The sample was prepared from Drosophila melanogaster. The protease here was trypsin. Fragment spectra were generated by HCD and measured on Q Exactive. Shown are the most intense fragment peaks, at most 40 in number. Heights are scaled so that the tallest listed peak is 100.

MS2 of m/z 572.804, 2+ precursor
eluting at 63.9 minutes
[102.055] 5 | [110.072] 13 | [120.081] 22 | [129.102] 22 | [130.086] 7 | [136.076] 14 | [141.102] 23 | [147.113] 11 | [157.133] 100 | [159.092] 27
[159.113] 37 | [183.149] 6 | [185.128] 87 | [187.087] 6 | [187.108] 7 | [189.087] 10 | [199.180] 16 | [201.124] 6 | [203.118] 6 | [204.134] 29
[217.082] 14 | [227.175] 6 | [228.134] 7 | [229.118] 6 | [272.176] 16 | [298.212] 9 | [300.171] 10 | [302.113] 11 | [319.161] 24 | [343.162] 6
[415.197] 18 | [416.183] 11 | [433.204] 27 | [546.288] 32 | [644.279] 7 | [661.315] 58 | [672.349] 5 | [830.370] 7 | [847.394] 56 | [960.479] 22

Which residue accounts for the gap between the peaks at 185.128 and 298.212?
Taking the difference yields 113.084, in agreement with leucine or isoleucine (L/I), residue mass 113.084.

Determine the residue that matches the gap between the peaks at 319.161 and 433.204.
The distance between the peaks is 114.043, which fits the residue mass of asparagine (N), 114.043.

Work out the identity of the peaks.
a(2)	157.133
b(2)	185.128
y(6)	661.315
y(7)	847.394
y(5)	546.288
y(2)	204.134
y(4)	433.204
Imm-W	159.092
y(3)	319.161
y(8)	960.479
y(1)-H2O	129.102
y(4)-H2O	415.197
int LL-CO	199.180
int LW-CO	272.176
int WD	302.113
y(1)	147.113
int LW	300.171
b(3)	298.212
int LN	228.134
y(2)-NH3	187.108
y(7)-NH3	830.370
y(1)-NH3	130.086
int DL	229.118
int DLN	343.162
int LL	227.175
int DL-CO	201.124

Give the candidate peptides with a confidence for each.
ALLWDLNDGK (secure, 99%)

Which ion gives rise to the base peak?
m/z 157.133 is identified as a(2), representing the first 2 residues (AL), charge 1+, minus CO.

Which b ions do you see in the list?
b2 and b3.